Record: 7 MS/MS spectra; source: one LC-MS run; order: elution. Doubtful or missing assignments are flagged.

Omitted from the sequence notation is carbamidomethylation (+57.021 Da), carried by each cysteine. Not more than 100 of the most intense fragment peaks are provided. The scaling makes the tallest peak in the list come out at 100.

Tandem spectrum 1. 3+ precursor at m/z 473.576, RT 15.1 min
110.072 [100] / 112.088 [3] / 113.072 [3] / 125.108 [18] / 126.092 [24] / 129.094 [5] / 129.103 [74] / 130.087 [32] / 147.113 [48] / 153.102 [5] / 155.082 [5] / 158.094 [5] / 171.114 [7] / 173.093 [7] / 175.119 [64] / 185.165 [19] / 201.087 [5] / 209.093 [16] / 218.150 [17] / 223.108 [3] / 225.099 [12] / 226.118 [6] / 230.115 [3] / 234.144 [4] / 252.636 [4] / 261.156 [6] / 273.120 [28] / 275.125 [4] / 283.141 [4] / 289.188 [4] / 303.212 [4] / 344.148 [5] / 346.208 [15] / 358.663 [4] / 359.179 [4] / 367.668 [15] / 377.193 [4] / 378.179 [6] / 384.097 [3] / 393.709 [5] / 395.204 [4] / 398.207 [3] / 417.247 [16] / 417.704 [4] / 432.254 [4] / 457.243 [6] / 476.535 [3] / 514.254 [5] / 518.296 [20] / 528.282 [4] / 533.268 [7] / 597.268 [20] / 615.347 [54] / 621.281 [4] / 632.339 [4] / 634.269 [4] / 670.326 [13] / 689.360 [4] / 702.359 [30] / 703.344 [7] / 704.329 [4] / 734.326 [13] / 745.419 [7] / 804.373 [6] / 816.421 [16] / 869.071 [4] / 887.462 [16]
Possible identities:
1. (+42.01)-KSHHANSPTAGAAK 90%
PTMs: acetylation on the N-terminus | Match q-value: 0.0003
Assignments: immonium H (110.07); y1-H2O (129.10); y1-NH3 (130.09); y1 (147.11); internal-TA-H2O (155.08); b1 (171.11); internal-TA (173.09); y2 (218.15); internal-SH (225.10); internal-TAG (230.12); internal-ANS (273.12); internal-HH (275.13); y3 (289.19); y4 (346.21); b6++ (359.18); b3-H2O (377.19); b3-NH3 (378.18); b3 (395.20); internal-PTAGA (398.21); y5 (417.25); b4-H2O (514.25); y6 (518.30); y7 (615.35); b7 (804.37); y9 (816.42); y10 (887.46)

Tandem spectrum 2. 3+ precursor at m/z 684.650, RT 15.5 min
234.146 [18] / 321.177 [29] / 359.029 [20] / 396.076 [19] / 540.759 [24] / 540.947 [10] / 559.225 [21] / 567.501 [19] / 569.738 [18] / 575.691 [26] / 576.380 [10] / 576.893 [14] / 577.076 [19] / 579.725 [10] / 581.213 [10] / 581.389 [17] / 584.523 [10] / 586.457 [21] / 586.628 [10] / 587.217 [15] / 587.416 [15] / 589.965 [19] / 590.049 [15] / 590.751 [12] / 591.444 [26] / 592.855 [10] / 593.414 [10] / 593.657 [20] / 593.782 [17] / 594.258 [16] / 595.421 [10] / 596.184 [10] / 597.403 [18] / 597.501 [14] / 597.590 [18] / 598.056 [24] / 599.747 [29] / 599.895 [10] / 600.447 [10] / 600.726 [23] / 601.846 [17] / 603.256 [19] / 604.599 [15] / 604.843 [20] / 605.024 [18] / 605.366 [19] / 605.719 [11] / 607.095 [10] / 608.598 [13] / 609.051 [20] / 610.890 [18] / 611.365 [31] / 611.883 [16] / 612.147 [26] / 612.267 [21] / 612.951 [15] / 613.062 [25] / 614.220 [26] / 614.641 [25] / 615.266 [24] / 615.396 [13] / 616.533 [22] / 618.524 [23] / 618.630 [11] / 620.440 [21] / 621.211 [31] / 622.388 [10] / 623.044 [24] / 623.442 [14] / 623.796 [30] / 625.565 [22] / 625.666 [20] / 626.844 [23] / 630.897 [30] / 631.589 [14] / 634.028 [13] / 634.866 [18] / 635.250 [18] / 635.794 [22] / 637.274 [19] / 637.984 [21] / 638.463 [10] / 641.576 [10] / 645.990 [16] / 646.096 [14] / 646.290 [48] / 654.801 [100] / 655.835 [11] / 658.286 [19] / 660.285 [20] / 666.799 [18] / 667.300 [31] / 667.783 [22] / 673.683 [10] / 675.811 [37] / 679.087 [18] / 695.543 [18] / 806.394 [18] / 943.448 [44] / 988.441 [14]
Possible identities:
1. GAVGNCVTTM(+15.99)VHNHYASSK via the M+3 peak 35%
2. anything else 65%
Assignments: y2 (234.15); y3 (321.18); b6 (559.23); y11-NH3++ (637.27); b7 (658.29); y7 (806.39); y8 (943.45)

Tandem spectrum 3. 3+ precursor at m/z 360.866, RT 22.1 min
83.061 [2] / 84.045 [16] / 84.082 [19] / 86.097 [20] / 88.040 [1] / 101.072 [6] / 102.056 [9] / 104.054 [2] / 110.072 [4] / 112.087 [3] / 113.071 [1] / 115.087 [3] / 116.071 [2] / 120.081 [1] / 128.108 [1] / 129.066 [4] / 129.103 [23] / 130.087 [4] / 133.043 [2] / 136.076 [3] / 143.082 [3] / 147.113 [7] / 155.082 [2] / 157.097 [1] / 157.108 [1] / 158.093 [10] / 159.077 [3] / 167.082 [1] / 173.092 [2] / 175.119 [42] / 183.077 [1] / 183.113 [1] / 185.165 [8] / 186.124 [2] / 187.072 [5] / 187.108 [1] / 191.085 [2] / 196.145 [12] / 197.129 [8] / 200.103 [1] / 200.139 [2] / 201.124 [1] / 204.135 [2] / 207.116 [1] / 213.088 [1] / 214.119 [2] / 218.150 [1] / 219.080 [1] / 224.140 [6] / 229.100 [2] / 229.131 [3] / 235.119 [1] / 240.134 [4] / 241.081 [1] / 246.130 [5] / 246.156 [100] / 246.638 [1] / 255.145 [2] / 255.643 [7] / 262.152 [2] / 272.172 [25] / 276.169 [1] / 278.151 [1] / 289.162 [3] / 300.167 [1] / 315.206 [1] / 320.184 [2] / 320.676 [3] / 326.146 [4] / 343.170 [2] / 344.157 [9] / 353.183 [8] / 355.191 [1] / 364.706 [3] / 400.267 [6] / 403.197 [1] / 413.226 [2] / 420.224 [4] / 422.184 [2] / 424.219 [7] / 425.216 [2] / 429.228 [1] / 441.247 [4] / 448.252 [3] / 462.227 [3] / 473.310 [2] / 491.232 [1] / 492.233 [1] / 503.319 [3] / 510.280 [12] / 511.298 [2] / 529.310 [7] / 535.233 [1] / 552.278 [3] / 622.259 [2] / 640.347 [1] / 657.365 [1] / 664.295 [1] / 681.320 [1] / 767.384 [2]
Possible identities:
1. QIE(-18.01)AQEKPR 80%
2. anything else 20%
Assignments: immonium E-H2O (84.05); immonium K-NH3 (84.08); immonium L/I (86.10); a1 (101.07); immonium E (102.06); immonium R-NH3 (112.09); y1-H2O (157.11); y1-NH3 (158.09); y1 (175.12); b2-H2O (224.14); y2-NH3 (255.15); y2 (272.17); y5-H2O++ (320.18); y5-NH3++ (320.68); b3 (353.18); p-NH3+++ (355.19); y6++ (364.71); y3 (400.27); y7++ (420.22); b4 (424.22); y4-H2O (511.30); y4 (529.31); b5 (552.28); y5-NH3 (640.35); y5 (657.37); b6-NH3 (664.30); b6 (681.32)

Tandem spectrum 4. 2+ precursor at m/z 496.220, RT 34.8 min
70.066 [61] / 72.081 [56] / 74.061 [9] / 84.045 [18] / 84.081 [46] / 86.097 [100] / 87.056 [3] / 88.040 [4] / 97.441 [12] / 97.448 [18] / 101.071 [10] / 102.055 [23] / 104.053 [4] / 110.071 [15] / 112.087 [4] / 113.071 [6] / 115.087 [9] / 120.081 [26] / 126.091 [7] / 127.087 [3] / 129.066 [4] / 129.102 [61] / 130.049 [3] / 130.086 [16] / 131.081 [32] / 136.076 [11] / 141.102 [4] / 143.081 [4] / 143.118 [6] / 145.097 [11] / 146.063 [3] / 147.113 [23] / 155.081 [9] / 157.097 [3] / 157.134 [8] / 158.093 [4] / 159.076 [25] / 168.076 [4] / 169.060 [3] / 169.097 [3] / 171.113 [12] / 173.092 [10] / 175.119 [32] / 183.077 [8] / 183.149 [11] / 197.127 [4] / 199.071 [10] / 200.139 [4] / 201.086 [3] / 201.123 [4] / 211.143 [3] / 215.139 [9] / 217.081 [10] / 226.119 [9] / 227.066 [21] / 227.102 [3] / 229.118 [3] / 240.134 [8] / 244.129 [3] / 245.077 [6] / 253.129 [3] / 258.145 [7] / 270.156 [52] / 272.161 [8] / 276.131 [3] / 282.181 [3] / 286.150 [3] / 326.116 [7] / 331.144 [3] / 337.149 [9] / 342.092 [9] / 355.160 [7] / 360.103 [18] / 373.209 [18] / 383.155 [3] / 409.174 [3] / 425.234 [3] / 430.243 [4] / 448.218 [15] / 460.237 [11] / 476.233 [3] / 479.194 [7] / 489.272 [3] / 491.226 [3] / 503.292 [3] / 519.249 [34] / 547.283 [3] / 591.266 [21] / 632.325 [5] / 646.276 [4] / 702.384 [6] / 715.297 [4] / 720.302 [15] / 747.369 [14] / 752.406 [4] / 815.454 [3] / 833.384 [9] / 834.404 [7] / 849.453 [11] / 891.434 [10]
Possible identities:
1. (+42.01)-SDDIASADR 85%
2. anything else 15%
PTMs: acetylation on the N-terminus | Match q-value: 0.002
Assignments: immonium L/I (86.10); immonium D (88.04); a1 (102.06); immonium R-NH3 (112.09); b1 (130.05); y1-NH3 (158.09); y1 (175.12); a2 (217.08); b2-H2O (227.07); b2 (245.08); internal-IAS (272.16); b3-H2O (342.09); b3 (360.10); y4 (448.22); y5 (519.25); y6 (632.33); y7 (747.37)

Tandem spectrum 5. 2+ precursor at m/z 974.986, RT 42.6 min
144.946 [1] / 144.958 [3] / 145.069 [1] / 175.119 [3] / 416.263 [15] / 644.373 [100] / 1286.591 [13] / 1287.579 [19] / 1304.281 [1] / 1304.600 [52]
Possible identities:
1. MEQMREEKELVEQLR via the M+1 peak 45%
2. anything else 55%
Assignments: y1 (175.12); y3 (416.26); y5 (644.37); b10-H2O (1286.59); b10-NH3 (1287.58); b10 (1304.60)

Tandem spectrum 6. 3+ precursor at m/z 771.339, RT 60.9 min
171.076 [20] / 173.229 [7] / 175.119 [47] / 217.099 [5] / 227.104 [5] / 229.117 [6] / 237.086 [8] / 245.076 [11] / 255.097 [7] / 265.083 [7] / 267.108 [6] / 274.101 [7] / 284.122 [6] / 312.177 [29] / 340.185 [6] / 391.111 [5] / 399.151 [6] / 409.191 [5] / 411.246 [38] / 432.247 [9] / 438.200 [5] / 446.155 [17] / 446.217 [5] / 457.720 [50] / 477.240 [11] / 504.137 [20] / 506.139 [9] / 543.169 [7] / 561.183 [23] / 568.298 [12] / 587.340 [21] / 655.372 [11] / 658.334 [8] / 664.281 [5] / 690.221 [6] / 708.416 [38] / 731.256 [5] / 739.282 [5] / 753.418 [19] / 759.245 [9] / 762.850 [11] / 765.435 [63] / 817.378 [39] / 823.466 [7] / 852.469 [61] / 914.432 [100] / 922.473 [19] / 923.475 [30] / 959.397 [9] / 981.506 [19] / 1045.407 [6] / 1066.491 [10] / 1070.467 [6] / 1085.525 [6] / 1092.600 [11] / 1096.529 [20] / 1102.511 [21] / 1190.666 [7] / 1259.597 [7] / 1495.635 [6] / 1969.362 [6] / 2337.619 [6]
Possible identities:
1. NN(+0.98)GSNNSSVTSFSTPPQDSSQR 45%
2. N(+0.98)NGSNNSSVTSFSTPPQDSSQR 5%
3. NNGSN(+0.98)NSSVTSFSTPPQDSSQR 5%
4. NNGSNN(+0.98)SSVTSFSTPPQDSSQR 5%
5. anything else 40%
Assignments, taking the likeliest candidate: y1 (175.12); y7++ (409.19); internal-PPQD (438.20); y8++ (457.72); y4 (477.24); y7 (817.38); y8 (914.43); b11-H2O (1045.41); y10 (1102.51); b15 (1495.64)

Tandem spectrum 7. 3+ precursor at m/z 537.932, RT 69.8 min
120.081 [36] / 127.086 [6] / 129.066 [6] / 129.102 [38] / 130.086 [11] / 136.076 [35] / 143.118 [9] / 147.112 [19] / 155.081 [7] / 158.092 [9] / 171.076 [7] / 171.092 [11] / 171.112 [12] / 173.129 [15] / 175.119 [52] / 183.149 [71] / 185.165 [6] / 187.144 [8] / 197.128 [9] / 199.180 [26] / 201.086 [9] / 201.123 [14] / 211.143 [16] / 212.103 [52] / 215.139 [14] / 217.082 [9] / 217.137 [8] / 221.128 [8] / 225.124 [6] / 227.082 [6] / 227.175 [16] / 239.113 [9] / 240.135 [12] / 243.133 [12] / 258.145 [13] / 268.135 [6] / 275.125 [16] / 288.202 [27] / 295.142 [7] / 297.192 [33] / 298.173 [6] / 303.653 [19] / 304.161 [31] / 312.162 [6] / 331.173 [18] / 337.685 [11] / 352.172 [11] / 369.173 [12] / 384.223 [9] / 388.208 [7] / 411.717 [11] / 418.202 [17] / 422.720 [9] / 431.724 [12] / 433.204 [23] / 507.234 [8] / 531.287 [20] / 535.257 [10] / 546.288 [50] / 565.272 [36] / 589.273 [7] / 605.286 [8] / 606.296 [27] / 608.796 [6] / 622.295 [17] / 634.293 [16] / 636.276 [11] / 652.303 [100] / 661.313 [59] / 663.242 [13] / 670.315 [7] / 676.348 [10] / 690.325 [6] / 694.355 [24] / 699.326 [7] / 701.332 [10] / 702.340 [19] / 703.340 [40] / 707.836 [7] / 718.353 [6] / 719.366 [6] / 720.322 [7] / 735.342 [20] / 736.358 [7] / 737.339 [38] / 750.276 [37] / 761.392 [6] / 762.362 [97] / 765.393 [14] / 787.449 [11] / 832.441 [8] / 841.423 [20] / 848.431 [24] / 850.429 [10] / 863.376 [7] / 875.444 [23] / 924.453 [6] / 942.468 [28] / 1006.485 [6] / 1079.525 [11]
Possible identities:
1. (+26.02)-NKHEAMITDLEER 75%
2. anything else 25%
Assignments: y1-NH3 (158.09); y1 (175.12); b4++ (268.14); b5-NH3++ (295.14); b5++ (303.65); y2 (304.16); b6++ (369.17); b3-H2O (388.21); y3 (433.20); b4 (535.26); y4 (546.29); b5-NH3 (589.27); b5 (606.30); y5 (661.31); y12++ (736.36); b6 (737.34); y6 (762.36); b7 (850.43); y7 (875.44); y8 (1006.49)

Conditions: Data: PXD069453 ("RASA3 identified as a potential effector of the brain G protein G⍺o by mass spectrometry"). Species sampled: Mus musculus. Conditions of this sample: material: whole brain lysate immunoprecipitate; treatment: anti-Gαo IP, GDP; dose: 100 µM nucleotide; extract: gel plug in-gel tryptic digest. Protein digestion was performed with trypsin. Fragmentation: HCD; instrument: Q Exactive Plus.